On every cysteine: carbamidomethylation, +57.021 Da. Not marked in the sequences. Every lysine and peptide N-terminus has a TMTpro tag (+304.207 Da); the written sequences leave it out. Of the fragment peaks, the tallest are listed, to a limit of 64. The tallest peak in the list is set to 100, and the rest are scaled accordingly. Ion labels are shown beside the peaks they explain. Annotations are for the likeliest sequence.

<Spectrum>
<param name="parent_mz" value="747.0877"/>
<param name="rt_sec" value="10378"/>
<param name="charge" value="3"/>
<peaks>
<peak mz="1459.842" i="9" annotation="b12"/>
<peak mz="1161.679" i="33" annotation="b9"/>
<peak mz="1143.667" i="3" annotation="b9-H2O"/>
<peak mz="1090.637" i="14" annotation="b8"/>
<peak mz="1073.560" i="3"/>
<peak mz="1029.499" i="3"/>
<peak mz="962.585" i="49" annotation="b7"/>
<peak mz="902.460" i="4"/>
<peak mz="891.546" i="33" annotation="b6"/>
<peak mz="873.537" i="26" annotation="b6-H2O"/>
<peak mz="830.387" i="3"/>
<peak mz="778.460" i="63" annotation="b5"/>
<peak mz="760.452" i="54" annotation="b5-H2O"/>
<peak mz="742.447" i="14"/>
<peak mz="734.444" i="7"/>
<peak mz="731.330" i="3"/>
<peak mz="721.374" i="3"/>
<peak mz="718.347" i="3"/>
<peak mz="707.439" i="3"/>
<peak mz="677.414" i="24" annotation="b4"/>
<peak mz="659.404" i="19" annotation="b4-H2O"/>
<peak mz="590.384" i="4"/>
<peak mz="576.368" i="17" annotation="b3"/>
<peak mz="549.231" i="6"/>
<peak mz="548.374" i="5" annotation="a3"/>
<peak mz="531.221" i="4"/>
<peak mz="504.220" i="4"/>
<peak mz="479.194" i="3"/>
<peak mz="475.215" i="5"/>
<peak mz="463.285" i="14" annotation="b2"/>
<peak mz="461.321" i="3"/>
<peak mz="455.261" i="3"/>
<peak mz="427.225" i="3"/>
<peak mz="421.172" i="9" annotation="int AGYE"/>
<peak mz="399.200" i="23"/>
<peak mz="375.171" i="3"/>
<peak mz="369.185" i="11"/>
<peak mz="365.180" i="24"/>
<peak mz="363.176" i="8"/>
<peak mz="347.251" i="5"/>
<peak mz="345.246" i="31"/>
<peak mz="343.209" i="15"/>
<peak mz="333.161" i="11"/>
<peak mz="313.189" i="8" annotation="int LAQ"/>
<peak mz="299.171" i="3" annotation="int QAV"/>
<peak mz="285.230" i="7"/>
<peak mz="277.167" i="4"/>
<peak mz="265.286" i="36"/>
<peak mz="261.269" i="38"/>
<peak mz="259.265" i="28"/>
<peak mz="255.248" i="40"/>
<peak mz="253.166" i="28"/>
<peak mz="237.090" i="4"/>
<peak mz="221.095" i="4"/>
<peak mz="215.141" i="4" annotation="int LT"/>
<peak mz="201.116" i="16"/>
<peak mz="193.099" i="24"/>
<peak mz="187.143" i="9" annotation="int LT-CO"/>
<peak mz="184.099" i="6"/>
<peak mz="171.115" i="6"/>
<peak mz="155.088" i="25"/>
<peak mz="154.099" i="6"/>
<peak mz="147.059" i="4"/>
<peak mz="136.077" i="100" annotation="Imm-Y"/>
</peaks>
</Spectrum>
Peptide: TGLTTLAQAVQAGYEVTVL (99%)
Mods: only the fixed ones | Formula: C94[13C]7H168N22[15N]2O32 | Precursor error: -0.9 ppm | Explained intensity: 50% | Cleavages seen: 9 of 18 | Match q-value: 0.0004 | Taxon: Cricetulus griseus | Precursor neutral mass: 2238.241 Da

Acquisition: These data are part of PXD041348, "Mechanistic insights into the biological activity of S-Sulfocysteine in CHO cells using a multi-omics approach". The biological material was derived from Cricetulus griseus. Experimental condition: run type: fraction series; strain: CHO-K1 GS; material: cells; extract: tryptic peptides, high pH reversed-phase fraction; fraction: fraction 3. Digestion enzyme: trypsin. Instrument = timsTOF Pro.